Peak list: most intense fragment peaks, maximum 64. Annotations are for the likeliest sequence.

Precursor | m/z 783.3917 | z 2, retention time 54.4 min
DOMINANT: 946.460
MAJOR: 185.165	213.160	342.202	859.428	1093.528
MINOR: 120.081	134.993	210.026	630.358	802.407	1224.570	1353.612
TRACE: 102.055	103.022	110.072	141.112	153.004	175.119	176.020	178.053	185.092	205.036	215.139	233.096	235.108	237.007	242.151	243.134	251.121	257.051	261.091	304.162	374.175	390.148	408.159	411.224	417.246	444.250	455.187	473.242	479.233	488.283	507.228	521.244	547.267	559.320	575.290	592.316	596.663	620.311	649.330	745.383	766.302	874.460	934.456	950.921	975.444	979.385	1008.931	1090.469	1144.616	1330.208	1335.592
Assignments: 175.119 -> y1 | 304.162 -> y2 | 417.246 -> y3 | 488.283 -> y4 | 559.320 -> y5 | 630.358 -> y6 | 745.383 -> y7 | 802.407 -> y8 | 859.428 -> y9 | 946.460 -> y10 | 1093.528 -> y11 | 547.267 -> y11++ | 1224.570 -> y12 | 1353.612 -> y13 | 213.160 -> b2 | 342.202 -> b3 | 473.242 -> b4 | 620.311 -> b5 | 1335.592 -> y13-H2O | 185.165 -> a2 | 592.316 -> a5 | 215.139 -> internal LE-CO | 233.096 -> internal EM-CO | 235.108 -> internal FS | 243.134 -> internal LE | 261.091 -> internal EM | 374.175 -> internal LEM | 390.148 -> internal EMF-H2O | 408.159 -> internal EMF | 521.244 -> internal LEMF | 102.055 -> imm E | 120.081 -> imm F
Suggested sequence: VLEMFSGGDAAALER (99%)
Modified residues: none; Cleavages seen: 13 of 14; Taxon: Homo sapiens; Neutral mass: 1564.769 Da

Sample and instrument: The origin of the sample is Homo sapiens. Fragmentation was carried out by HCD.